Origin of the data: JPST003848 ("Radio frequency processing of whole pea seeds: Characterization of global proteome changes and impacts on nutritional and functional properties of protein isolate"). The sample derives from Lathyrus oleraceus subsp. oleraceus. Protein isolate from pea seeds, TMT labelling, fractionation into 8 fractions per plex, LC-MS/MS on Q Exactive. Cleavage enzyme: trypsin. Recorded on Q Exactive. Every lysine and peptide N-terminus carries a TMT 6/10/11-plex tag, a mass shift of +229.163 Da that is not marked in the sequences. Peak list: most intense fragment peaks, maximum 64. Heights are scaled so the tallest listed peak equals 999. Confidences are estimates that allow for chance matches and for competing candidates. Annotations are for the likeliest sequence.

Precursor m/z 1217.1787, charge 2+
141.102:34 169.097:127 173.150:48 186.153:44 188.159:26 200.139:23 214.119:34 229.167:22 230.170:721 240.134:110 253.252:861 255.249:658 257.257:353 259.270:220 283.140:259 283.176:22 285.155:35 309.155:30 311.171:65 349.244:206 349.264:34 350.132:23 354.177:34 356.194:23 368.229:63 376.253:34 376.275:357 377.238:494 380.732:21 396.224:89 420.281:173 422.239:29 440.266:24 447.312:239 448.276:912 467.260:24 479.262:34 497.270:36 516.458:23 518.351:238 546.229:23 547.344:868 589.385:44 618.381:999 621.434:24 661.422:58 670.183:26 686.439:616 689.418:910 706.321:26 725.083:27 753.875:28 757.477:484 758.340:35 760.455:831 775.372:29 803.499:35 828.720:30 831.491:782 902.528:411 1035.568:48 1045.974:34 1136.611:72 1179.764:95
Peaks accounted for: 376.275 = y1 | 447.312 = y2 | 518.351 = y3 | 589.385 = y4 | 686.439 = y5 | 757.477 = y6 | 1035.568 = y8 | 1136.611 = y9 | 377.238 = b1 | 448.276 = b2 | 547.344 = b3 | 618.381 = b4 | 689.418 = b5 | 760.455 = b6 | 831.491 = b7 | 902.528 = b8 | 349.244 = a1 | 420.281 = a2 | 661.422 = a5 | 803.499 = a7 | 141.102 = AP-CO internal | 169.097 = AP internal | 214.119 = AAA internal | 240.134 = AAP internal | 283.140 = PAN internal | 285.155 = AAAA internal | 311.171 = AAAP internal | 350.132 = YDA internal | 354.177 = APAN internal | 396.224 = PANI internal | 497.270 = PANIT internal | 230.170 = whole tag
Putative peptide: FAVAAAAAPANITYDAPAAAK 99%
PTMs: only the fixed ones; Calculated monoisotopic mass: 2432.3469 Da; Mass error: -1.7 ppm; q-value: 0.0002; Protein match: 60S acidic ribosomal protein P0 (KIW84_021144, A0A9D4Y705); Protein's organism: Pisum sativum; Order not fixed by the main ion series: P9-I12, Y14-D15